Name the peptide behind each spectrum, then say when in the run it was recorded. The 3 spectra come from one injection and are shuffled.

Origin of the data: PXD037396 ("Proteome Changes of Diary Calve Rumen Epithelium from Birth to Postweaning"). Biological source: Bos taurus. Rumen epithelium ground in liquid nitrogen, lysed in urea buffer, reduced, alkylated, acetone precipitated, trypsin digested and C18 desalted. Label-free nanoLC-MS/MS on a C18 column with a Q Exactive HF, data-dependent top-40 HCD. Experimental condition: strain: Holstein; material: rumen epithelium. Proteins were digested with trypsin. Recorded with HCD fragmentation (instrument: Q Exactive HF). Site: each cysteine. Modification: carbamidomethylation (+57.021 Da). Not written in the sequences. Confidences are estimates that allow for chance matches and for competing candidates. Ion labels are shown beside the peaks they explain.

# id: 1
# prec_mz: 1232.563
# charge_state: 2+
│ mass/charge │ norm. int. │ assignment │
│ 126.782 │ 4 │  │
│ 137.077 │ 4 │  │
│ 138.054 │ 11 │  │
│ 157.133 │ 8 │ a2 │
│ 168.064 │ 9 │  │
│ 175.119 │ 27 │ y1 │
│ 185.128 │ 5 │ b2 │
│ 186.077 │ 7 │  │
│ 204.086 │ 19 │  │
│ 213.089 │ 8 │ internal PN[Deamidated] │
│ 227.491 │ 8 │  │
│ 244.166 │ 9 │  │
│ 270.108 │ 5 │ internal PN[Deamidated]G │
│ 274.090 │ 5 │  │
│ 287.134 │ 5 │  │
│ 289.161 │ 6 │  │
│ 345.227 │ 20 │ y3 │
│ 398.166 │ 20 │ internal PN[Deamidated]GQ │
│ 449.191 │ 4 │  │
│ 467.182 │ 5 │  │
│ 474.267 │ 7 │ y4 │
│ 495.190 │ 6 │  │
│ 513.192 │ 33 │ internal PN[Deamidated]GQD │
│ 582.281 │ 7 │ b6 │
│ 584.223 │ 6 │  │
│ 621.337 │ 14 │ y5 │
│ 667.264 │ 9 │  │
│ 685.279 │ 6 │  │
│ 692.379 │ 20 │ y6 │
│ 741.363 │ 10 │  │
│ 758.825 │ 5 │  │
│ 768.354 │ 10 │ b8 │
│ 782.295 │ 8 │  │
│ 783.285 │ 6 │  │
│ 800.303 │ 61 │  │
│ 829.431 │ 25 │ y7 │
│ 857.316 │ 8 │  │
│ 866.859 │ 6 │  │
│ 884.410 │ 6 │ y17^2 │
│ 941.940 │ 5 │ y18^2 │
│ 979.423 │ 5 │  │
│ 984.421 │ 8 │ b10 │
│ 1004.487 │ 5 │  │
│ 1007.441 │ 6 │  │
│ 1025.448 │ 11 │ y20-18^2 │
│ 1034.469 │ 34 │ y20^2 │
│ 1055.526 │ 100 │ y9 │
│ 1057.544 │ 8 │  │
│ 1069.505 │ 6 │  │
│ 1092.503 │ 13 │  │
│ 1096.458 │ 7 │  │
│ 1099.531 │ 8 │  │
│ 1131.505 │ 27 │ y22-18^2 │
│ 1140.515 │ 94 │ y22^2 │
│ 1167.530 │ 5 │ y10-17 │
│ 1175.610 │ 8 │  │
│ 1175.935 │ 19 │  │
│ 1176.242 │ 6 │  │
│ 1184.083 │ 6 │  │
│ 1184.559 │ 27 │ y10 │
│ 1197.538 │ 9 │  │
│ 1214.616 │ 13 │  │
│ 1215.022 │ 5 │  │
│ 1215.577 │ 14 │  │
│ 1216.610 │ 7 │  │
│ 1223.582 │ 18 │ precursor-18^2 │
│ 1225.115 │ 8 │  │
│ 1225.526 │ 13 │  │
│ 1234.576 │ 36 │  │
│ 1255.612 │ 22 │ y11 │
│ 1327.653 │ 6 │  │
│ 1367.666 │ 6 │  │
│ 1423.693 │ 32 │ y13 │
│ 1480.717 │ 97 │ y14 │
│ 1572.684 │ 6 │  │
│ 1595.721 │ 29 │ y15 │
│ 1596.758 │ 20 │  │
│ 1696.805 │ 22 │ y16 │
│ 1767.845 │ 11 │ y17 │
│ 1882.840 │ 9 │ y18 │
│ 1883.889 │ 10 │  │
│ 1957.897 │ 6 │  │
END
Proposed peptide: ALPN[Deamidated]GQDATDGPAAEPEHAFEGLR (prob. 0.95)
Retention time: 38.4 min

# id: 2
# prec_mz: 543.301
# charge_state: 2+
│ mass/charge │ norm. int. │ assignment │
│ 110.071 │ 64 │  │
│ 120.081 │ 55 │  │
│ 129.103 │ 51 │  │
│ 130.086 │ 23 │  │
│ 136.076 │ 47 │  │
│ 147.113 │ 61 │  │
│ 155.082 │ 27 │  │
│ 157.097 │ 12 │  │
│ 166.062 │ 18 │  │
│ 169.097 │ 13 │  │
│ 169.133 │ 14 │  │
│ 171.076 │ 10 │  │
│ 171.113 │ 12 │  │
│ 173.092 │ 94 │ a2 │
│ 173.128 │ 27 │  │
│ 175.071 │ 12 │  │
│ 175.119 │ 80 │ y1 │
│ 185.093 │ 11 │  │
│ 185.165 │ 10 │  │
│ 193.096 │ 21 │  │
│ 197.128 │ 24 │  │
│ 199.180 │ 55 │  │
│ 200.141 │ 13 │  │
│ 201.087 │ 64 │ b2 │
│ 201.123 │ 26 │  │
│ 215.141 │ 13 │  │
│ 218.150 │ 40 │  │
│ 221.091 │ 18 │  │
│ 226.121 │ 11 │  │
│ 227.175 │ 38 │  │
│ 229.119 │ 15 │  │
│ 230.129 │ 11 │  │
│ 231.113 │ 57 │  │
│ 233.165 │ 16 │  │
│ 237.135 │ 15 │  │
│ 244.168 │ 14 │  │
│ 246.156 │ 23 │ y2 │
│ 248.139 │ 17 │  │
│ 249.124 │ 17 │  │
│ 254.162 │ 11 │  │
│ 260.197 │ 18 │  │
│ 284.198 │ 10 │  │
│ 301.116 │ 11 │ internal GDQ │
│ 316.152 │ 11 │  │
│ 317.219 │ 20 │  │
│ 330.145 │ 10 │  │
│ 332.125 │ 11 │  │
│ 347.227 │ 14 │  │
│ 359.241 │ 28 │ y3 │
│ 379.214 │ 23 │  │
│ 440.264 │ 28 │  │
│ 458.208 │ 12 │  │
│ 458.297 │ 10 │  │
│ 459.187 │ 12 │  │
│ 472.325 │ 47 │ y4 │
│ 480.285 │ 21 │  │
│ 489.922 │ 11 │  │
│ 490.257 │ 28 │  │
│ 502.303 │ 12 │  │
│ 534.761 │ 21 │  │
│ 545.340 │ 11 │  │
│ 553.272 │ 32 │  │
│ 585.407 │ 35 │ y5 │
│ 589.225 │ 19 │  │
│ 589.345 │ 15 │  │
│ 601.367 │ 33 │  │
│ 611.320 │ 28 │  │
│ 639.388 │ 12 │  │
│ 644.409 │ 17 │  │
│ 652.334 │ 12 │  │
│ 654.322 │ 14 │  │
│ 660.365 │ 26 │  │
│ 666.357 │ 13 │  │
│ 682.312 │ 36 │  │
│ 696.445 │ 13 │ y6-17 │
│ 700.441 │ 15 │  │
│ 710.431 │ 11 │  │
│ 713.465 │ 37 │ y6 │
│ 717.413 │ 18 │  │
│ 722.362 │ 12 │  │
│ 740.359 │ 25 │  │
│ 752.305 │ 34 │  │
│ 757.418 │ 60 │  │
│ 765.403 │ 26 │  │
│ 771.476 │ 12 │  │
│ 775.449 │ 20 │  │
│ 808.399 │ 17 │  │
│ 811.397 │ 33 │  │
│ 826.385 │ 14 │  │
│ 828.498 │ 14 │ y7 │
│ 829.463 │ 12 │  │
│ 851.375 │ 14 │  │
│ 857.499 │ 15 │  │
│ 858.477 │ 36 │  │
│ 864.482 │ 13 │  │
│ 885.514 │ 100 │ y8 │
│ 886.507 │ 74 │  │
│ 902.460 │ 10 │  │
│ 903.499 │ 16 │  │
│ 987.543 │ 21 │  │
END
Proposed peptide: AEGDQLLIAR (prob. 0.99)
Retention time: 28.3 min

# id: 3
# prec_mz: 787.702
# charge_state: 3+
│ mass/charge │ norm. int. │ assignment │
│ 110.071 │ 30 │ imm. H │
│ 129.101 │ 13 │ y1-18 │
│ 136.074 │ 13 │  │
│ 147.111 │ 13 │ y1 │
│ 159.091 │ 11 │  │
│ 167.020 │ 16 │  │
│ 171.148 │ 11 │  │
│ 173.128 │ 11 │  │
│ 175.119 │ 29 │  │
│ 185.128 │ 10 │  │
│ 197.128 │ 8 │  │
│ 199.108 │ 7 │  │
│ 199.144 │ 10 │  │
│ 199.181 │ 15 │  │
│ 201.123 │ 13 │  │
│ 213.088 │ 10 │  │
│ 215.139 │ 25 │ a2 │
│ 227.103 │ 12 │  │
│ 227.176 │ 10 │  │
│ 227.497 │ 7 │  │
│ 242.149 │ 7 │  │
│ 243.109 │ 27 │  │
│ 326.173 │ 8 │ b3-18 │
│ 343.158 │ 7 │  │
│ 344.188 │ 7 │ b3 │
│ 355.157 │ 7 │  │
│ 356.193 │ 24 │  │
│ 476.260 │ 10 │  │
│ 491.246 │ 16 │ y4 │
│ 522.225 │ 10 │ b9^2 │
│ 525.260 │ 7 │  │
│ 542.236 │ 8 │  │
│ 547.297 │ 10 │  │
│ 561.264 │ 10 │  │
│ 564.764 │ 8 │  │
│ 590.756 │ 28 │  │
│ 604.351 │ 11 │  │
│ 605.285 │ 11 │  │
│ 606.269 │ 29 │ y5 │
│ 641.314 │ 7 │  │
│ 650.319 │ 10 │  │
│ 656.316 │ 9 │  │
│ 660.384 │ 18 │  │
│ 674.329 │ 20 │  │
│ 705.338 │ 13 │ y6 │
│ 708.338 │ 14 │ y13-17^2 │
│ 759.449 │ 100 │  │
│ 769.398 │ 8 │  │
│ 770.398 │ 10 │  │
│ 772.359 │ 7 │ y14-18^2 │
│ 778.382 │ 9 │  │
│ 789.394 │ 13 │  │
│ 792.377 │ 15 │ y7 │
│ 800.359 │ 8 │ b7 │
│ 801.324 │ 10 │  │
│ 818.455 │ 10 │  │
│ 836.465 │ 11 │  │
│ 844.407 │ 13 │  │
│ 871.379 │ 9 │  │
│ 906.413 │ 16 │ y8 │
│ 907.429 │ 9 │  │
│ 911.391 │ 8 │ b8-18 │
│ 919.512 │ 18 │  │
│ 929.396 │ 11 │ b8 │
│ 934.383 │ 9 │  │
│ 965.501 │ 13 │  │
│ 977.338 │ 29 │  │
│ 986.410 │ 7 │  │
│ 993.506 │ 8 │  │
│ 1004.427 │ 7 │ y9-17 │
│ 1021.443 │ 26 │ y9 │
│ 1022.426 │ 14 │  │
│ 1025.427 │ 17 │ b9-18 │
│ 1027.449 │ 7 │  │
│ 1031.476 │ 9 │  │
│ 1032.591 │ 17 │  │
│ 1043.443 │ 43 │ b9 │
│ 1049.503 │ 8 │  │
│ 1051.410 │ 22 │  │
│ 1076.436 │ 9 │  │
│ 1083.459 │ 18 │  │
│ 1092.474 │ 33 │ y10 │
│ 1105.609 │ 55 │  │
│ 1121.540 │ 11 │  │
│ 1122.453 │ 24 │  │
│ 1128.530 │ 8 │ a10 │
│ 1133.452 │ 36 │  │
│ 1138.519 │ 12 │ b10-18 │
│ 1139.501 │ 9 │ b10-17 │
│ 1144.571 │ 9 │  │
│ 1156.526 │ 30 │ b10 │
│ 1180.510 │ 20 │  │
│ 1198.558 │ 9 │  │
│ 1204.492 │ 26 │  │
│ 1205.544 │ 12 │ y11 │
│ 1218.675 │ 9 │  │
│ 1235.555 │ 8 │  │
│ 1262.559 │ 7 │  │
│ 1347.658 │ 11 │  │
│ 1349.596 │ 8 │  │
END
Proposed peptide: ELTDGHFENILADNSVN[Deamidated]DQTK (prob. 0.98)
Retention time: 40.9 min